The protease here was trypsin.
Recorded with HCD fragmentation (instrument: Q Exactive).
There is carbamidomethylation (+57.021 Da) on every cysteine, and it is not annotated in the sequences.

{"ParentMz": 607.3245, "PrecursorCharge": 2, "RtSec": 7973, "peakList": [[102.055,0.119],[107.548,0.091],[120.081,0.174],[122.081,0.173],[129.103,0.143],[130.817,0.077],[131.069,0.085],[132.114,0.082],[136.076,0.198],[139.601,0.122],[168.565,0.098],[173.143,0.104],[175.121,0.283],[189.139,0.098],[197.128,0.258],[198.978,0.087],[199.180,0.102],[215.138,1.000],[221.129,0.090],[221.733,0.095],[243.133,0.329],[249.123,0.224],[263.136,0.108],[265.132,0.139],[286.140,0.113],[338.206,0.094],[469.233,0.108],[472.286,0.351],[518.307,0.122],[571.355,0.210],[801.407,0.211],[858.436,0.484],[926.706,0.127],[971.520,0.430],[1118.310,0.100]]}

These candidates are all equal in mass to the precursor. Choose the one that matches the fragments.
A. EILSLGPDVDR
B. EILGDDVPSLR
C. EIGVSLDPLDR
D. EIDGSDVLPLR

Option B, EILGDDVPSLR.

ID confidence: 99%
Labelled peaks:
- 215.138: a2
- 858.436: y8
- 971.520: y9
- 472.286: y4
- 243.133: b2
- 175.121: y1
- 197.128: VP internal
- 801.407: y7
- 571.355: y5
- 102.055: a1
- 286.140: LGD internal
- 338.206: b3-H2O